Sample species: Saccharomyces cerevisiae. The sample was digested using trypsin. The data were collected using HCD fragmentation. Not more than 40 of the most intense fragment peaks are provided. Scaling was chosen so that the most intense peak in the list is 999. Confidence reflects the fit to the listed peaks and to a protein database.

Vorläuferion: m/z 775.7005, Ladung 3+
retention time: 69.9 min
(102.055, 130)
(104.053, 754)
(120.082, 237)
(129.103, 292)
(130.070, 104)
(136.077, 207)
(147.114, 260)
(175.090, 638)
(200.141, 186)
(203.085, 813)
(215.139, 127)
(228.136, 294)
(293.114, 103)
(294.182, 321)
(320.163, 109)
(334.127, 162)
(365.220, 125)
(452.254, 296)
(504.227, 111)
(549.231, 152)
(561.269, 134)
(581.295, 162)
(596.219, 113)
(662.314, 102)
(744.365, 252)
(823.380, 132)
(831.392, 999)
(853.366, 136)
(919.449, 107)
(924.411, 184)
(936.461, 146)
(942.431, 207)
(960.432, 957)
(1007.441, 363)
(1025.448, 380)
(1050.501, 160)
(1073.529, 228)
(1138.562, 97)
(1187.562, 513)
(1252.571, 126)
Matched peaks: 831.392 y7; 960.432 y8; 203.085 b2; 104.053 immonium M; 175.090 a2; 1187.562 y10; 1025.448 b9; 1007.441 b9-H2O; 294.182 y2; 452.254 y4; 228.136 internal-IN; 129.103 y1-H2O; 147.114 y1; 744.365 y6; 120.082 immonium F; 1073.529 y9; 942.431 y8-H2O; 136.077 immonium Y; 200.141 internal-IN-CO; 924.411 b8; 581.295 y5; 334.127 b3; 853.366 b7; 102.055 immonium E; 215.139 internal-TI; 1252.571 b11; 365.220 y3; 596.219 b5; 504.227 b9-H2O++; 293.114 internal-YE
Peptide: MAMFDKEATINLESYESAFK [99%]
Elemental formula: C103H157N23O34S2 | Calculated mass: 2324.0705 Da | Precursor error: +4.0 ppm | Protein: Probable electron transfer flavoprotein-ubiquinone oxidoreductase, mitochondrial (CIR2, Q08822) | Location: 431-450 | Neutral mass: 2324.080 Da